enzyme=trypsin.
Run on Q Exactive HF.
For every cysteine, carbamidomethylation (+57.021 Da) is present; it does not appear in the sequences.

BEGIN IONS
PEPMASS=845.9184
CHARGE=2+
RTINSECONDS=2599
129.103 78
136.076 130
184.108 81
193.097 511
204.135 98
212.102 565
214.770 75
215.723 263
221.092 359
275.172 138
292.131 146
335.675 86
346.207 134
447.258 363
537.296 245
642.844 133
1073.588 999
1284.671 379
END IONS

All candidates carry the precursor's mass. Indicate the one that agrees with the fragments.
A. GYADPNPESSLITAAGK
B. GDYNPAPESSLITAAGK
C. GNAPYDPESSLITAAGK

The peptide is GYADPNPESSLITAAGK (A). Totals of matched b and y ions: 10 for A, 6 for B and 6 for C.

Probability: 0.99
Interpreted peaks:
m/z 129.103: y1-18
m/z 136.076: imm. Y
m/z 184.108: PN-28 internal
m/z 193.097: a2
m/z 204.135: y2
m/z 212.102: PN internal
m/z 221.092: b2
m/z 275.172: y3
m/z 292.131: b3
m/z 346.207: y4
m/z 447.258: y5
m/z 537.296: y11(2+)
m/z 642.844: y13(2+)
m/z 1073.588: y11
m/z 1284.671: y13